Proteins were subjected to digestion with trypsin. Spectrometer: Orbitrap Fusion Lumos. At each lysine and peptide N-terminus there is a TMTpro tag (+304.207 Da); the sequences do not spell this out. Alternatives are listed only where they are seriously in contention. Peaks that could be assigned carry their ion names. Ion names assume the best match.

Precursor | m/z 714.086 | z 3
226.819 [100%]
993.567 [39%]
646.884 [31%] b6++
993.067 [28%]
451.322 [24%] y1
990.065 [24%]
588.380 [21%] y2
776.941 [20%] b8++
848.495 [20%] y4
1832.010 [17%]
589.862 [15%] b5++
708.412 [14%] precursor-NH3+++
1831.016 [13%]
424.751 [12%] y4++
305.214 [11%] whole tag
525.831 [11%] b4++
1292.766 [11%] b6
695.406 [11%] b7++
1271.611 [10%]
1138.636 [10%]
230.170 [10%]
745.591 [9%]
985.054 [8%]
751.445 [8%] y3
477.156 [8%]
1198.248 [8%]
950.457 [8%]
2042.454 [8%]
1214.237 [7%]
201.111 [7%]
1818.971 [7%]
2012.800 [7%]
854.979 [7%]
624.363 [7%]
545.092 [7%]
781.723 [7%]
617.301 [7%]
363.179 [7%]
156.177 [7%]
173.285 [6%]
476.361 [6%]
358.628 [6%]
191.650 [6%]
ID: QKNAQNPYHK [99%]
Modified residues: only the fixed ones; Formula: C77[13C]21H157N21[15N]6O25; Bond coverage: 6 of 9; Neutral mass: 2139.236 Da; Residues whose order the peaks leave open: Q1-A4